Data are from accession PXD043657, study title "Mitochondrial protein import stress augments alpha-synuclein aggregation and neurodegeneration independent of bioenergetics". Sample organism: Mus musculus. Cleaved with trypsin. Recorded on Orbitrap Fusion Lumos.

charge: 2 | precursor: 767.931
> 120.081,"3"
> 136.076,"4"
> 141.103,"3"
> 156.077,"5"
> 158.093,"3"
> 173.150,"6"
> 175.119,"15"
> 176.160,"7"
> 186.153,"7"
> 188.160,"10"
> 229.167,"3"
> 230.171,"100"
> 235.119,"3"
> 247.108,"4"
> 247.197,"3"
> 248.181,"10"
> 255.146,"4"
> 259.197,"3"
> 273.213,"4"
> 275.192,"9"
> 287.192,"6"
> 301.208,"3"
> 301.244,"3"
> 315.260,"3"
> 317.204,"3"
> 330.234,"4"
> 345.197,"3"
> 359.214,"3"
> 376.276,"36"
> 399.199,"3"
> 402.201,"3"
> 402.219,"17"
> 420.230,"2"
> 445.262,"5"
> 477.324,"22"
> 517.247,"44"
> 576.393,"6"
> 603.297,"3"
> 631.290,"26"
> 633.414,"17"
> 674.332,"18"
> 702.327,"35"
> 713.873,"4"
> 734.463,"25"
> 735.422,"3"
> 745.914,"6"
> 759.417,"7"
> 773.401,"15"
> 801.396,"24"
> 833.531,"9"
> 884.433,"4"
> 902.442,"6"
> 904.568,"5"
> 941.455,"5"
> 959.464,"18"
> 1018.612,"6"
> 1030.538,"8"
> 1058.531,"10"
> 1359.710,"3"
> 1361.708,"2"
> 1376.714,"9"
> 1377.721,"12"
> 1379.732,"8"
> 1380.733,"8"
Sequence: [TMT6plex]-GDDNAVTGVTK[TMT6plex] (0.99)
Modifications: a TMT 6/10/11-plex tag on the N-terminus and a TMT 6/10/11-plex tag on K11 | Share of listed intensity explained: 72% | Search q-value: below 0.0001 | Precursor neutral mass: 1533.847 Da | Order not fixed by the main ion series: none
Fragment assignments: 230.171: cleaved tag | 259.197: a1 | 287.192: b1 | 376.276: y1 | 402.219: b2 | 477.324: y2 | 517.247: b3 | 576.393: y3 | 603.297: a4 | 631.290: b4 | 633.414: y4 | 674.332: a5 | 702.327: b5 | 734.463: y5 | 759.417: prec-NH3²⁺ | 773.401: a6 | 801.396: b6 | 833.531: y6 | 884.433: b7-H2O | 902.442: b7 | 904.568: y7 | 941.455: b8-H2O | 959.464: b8 | 1018.612: y8 | 1030.538: a9 | 1058.531: b9